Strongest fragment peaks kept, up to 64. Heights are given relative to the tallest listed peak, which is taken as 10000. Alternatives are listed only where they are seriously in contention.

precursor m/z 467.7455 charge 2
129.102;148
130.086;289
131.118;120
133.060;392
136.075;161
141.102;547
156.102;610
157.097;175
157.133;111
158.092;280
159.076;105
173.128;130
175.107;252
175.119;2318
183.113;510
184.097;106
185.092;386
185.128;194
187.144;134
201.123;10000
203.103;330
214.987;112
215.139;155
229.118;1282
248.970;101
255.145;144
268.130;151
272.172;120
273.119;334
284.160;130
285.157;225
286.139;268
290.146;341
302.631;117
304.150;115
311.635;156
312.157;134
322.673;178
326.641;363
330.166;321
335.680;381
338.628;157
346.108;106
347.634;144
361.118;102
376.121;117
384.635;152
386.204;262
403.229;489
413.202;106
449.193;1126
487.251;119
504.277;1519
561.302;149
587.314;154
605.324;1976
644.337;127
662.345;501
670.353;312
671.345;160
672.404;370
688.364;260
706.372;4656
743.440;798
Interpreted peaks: {"y1+": 175.119, "y2+": 290.146, "y3+": 403.229, "y4+": 504.277, "y5+": 605.324, "y6+": 706.372, "b2+": 229.118, "b3+": 330.166, "y1-NH3+": 158.092, "y2-NH3+": 273.119, "y3-NH3+": 386.204, "y4-NH3+": 487.251, "y5-H2O+": 587.314, "y6-H2O+": 688.364, "b3-H2O+": 312.157, "b4-H2O+": 413.202, "a2+": 201.123, "int(TT-CO)": 175.107, "int(TT-H2O)": 185.092, "int(IT-CO)": 187.144, "int(TT)": 203.103, "int(IT)": 215.139, "int(TTT-H2O)": 286.139, "int(TTT)": 304.150}
Matches:
- DITTTLDR | 99%
Modifications: none; Elemental formula: C38H67N11O16; Calculated mass: 933.4767 Da; Explained intensity: 72%; Bonds covered: 6 of 7; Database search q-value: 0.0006; Protein's organism: Salpingoeca rosetta; Stretches of unproven order: D1-I2

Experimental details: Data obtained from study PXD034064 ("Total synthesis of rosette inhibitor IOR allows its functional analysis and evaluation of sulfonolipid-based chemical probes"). Cleaved with trypsin.